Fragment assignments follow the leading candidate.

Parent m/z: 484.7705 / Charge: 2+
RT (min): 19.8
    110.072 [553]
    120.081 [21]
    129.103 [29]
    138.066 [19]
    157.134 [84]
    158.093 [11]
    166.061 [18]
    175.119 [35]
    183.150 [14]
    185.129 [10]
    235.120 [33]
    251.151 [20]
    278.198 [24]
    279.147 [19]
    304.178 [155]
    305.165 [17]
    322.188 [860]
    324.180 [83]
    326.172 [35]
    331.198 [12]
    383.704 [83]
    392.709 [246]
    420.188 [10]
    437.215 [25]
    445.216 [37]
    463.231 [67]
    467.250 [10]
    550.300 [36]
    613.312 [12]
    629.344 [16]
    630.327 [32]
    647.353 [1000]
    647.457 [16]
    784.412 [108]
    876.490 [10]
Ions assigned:
- 110.072: imm H
- 120.081: imm F
- 157.134: a(2)
- 158.093: y(1)-NH3
- 175.119: y(1)
- 185.129: b(2)
- 235.120: internal HP
- 251.151: internal IH
- 304.178: b(3)-H2O
- 305.165: y(2)-NH3
- 322.188: b(3)
- 324.180: b(6)++
- 326.172: internal PID
- 383.704: y(6)-H2O++
- 392.709: y(6)++
- 420.188: y(3)-NH3
- 437.215: y(3)
- 463.231: internal HPID
- 550.300: y(4)
- 629.344: b(6)-H2O
- 630.327: y(5)-NH3
- 647.353: b(6)
- 784.412: y(6)
Sequence: AIHPIDFR
Match probability: 99%
Other candidates: none found
Formula: C45H69N13O11
Calculated monoisotopic mass: 967.5240 Da
Explained intensity: 94%
From protein: Adenylosuccinate lyase (purB, Q6LYM0)
Protein's organism: Methanococcus maripaludis

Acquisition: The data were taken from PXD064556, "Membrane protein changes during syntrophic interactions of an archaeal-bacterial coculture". The study's record names Nitratidesulfovibrio vulgaris str. Hildenborough and Methanococcus maripaludis S2. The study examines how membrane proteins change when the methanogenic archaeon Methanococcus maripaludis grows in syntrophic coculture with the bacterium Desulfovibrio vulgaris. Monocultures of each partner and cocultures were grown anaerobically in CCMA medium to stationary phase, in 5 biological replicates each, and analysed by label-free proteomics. Recorded for this sample: treatment: monoculture; material: whole cells; medium: CCMA medium, anaerobic, 37 °C; time: stationary phase. Enzyme used for proteolysis: trypsin. The instrument was Orbitrap Exploris 480, and the fragmentation method was HCD.